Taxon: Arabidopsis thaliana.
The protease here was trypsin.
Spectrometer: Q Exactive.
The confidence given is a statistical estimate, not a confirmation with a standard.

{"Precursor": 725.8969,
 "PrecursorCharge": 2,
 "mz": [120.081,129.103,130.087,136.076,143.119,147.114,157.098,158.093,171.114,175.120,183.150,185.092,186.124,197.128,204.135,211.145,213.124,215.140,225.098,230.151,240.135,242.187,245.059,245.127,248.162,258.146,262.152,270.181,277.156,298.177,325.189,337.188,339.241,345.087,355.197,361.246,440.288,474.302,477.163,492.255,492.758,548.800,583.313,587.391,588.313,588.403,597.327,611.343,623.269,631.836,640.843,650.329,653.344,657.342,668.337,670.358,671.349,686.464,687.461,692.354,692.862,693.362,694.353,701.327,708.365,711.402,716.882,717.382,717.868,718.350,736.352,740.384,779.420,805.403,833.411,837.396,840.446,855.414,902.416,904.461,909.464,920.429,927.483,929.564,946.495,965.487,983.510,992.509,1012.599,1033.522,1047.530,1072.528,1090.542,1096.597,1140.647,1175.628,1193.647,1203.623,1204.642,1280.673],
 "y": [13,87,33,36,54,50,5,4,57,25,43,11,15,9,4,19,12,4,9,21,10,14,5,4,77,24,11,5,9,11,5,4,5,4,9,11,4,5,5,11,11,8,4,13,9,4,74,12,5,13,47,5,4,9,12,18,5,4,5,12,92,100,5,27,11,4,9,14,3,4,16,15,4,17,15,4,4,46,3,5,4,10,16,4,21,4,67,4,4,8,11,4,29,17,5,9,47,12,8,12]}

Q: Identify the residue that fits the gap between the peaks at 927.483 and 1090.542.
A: The spacing of 163.059 matches tyrosine (Y), whose residue mass is 163.063.

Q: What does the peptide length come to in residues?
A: It contains 13 residues.

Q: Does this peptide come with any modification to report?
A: No, none to report.

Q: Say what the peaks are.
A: y1-H2O 129.103, y2 248.162, y10 2+ 597.327, y8 983.510, b2 171.114, a2 143.119, y1 147.114, y11 2+ 640.843, y10 1193.647, y7 855.414, int. PI-CO 183.150, imm Y 136.076, y1-NH3 130.087, b10 1090.542, b3 258.146, a3 230.151, int. PI 211.145, y9 1096.597, b9 927.483, y6 740.384, p-NH3 2+ 717.382, int. IK 242.187, y11-H2O 2+ 631.836, y5 611.343, b11 1203.623, y11 1280.673, int. SP 185.092, y3 361.246, y8 2+ 13C 492.758, y8 2+ 492.255, int. LSP 298.177, b3-H2O 240.135, int. LT-H2O 197.128, y10-H2O 1175.628, p-H2O 2+ 716.882, int. YL 277.156, b4 355.197, y10-H2O 2+ 588.313, y9 2+ 548.800, int. PIK 339.241, int. SP-CO 157.098, b7 711.402, b4-H2O 337.188, b10-H2O 1072.528, int. LT 215.140, int. PIKDE 583.313, b9-H2O 909.464, y8-H2O 965.487, b8 840.446, y7-H2O 837.396

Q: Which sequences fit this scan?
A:
1. GLSPIKDESYLTK (99%)

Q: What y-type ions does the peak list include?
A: y1, y2, y3, y5, y6, y7, y8, y9, y10 and y11.

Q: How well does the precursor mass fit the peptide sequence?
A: Using the theoretical m/z of 725.8930, one obtains an error of +5.3 ppm.

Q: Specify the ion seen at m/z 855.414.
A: m/z 855.414 is y7: the last 7 residues (DESYLTK), charge 1+.